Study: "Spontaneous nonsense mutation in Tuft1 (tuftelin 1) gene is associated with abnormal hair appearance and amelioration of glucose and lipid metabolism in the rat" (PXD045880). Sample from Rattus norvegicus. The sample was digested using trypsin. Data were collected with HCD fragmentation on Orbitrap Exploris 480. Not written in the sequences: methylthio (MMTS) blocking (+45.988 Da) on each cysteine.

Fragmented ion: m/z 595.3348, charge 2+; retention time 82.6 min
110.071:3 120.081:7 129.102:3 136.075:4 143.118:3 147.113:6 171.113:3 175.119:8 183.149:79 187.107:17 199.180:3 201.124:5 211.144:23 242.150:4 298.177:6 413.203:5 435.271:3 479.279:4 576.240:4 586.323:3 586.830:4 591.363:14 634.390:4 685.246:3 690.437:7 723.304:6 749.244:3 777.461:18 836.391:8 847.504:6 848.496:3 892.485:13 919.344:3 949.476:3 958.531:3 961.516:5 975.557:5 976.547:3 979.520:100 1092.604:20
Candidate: DVQNVNFLLK, 90%
Chemical formula: C54H88N14O16
Theoretical neutral mass: 1188.6503 Da
Explained intensity: 14%
Bond coverage: 4 of 9
Species: Rattus norvegicus
Matched peaks: imm. F (120.081); y1-H2O (129.102); y1 (147.113); a2 (187.107); precursor-H2O++ (586.323); precursor-NH3++ (586.830); y5 (634.390); y7 (847.504); y8-NH3 (958.531); y8 (975.557)
Likely also present: PISDSVGVFLR/2 at m/z 595.33, with y1 (175.119); b2 (211.144); b3 (298.177); b4 (413.203); y3 (435.271); y5 (591.363); y7 (777.461); y8 (892.485); y9 (979.520); y10 (1092.604)